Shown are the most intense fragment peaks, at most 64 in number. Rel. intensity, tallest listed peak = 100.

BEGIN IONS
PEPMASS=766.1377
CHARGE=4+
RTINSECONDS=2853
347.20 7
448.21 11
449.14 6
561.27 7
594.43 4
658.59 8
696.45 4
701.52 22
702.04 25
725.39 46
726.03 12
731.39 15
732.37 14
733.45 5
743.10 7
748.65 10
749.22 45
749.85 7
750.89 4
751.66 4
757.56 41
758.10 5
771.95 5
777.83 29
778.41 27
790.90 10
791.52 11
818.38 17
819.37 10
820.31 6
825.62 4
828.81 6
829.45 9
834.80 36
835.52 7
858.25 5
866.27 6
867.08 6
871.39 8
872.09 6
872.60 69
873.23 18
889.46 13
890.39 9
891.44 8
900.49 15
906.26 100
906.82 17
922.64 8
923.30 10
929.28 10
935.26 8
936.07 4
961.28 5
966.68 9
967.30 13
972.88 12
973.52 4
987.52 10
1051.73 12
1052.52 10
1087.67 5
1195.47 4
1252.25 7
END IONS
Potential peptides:
1) VRESDEETQIKVNWEEEAASGLLTSLK, confident
Molecular formula: C131H213N35O49
Monoisotopic mass: 3060.5251 Da
Precursor mass error: -1.1 ppm
Matched intensity: 29%
Backbone bonds with an ion: 9 of 26
Measured neutral mass: 3060.522 Da
Fragment ions: 347.20 -> y3, 448.21 -> y4, 561.27 -> y5, 594.43 -> b10^2, 658.59 -> b11^2 or b16^3, 701.52 -> b17^3, 725.39 -> b18^3, 731.39 -> y7, 777.83 -> b20^3, 818.38 -> y8, 819.37 -> y8 13C, 834.80 -> b22^3, 871.39 -> y9-18, 889.46 -> y9, 890.39 -> y9 13C, 922.64 -> b15^2, 1051.73 -> b17^2

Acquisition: The biological material was derived from Homo sapiens. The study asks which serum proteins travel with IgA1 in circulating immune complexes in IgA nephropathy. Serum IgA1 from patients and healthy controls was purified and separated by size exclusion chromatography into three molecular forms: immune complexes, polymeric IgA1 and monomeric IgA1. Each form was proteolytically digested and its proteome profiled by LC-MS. Peptides were produced with trypsin as the protease. Note that the instrument was LTQ Orbitrap Velos. Fragment masses are of low resolution, good to about 0.5 m/z.